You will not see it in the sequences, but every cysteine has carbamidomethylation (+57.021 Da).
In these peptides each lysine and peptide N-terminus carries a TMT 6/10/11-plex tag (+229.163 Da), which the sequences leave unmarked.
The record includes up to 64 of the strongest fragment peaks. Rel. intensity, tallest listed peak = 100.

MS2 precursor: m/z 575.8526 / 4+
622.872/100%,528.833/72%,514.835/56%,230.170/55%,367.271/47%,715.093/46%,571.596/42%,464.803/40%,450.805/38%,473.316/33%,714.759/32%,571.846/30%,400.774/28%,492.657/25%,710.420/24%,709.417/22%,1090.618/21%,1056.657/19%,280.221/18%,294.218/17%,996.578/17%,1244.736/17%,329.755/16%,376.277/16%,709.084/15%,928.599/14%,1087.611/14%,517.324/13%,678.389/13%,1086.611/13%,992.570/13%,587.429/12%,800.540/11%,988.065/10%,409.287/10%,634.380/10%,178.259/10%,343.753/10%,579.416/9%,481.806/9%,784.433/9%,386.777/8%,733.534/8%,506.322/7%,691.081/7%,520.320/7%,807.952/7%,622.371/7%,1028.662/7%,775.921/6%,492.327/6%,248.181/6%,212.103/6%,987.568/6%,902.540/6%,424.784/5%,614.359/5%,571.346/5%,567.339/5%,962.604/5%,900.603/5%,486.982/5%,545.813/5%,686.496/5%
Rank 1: KVNQQPNANDKK (prob. 99%)
Modifications: only the fixed ones; Molecular formula: C89[13C]16H178N24[15N]4O28; Calculated monoisotopic mass: 2299.3784 Da; Intensity explained: 56%; Bonds covered: 10 of 11; Precursor neutral mass: 2299.381 Da
Assigned peaks: 212.103 (int(PN)); 230.170 (whole tag); 294.218 (b1++); 343.753 (b2++); 367.271 (y2++); 376.277 (y1); 400.774 (b3++); 424.784 (y3++); 464.803 (b4++); 481.806 (y4++); 517.324 (y5++); 520.320 (b5-NH3++); 528.833 (b5++); 571.346 (precursor-H2O++++); 571.596 (precursor-NH3++++); 571.846 (precursor-NH3++++ iso1); 587.429 (b1); 614.359 (y7-NH3++); 622.872 (y7++); 634.380 (b7++); 678.389 (y8-NH3++); 686.496 (b2); 733.534 (y2); 775.921 (b10-NH3++); 784.433 (b10++); 800.540 (b3); 807.952 (y10++); 900.603 (a4); 928.599 (b4); 962.604 (y4); 1028.662 (a5); 1056.657 (b5); 1244.736 (y7)

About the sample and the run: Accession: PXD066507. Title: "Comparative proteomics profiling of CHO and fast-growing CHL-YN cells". Sample: Cricetulus griseus. The sample: tmt channels: CHO-K1-IgG cells, CHL-YN-IgG cells, lung tissue (triplicates); fraction: 24. Proteolysis: trypsin. The fragmentation method was HCD, and the measurements were made on Orbitrap Fusion Lumos.